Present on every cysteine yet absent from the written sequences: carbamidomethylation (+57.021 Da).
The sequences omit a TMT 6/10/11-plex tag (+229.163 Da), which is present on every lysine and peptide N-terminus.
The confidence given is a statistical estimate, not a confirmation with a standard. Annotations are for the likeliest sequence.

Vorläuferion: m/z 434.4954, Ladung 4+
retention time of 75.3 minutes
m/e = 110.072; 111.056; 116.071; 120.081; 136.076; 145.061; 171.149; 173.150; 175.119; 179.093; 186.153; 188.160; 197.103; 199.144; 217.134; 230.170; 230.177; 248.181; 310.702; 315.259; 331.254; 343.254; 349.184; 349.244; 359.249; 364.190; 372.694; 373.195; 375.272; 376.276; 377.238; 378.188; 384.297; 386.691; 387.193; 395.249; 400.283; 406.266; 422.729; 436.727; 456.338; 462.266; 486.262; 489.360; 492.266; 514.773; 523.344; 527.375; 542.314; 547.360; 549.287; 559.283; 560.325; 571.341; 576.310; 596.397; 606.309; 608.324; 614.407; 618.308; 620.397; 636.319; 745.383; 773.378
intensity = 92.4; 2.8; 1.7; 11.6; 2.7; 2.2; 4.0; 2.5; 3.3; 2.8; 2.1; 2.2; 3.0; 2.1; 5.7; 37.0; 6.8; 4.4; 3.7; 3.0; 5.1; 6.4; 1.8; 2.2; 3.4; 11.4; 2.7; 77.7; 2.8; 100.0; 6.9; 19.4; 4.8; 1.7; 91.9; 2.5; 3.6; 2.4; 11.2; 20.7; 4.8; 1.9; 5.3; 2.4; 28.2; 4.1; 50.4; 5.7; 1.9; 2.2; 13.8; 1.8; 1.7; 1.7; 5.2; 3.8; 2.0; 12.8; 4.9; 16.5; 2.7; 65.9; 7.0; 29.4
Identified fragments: y1 376.276, immonium H 110.072, b5²⁺ 387.193, b4 636.319, y2 523.344, tag ion 230.170, b5 773.378, b2 492.266, b6²⁺ 436.727, b5-H2O²⁺ 378.188, b4-H2O 618.308, b3 549.287, a4 608.324, immonium F 120.081, a5 745.383, b1 377.238, b7²⁺ 486.262, b8²⁺ 514.773, int(VV-CO) 171.149, y3²⁺ 310.702, y1-NH3 359.249, y3 620.397, a1 349.244, int(GS) 145.061, int(VV) 199.144
Possible sequences:
1. FN[Deamidated]GSHVVGSPFK (confident, 99%)
PTMs: deamidation on N2; Monoisotopic mass: 1733.9507 Da; Precursor error: +1.1 ppm; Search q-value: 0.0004; Source protein: Filamin-B (FLNB, O75369); Residues: 2361-2372; Precursor neutral mass: 1733.952 Da; Residues whose order the peaks leave open: none

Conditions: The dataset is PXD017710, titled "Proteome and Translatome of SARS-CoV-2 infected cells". The sample was taken from Homo sapiens. Sample details: run type: fraction series; material: cells; fraction: 7. Protein cleavage by trypsin. The instrument in this experiment was Q Exactive HF; ions were fragmented by HCD.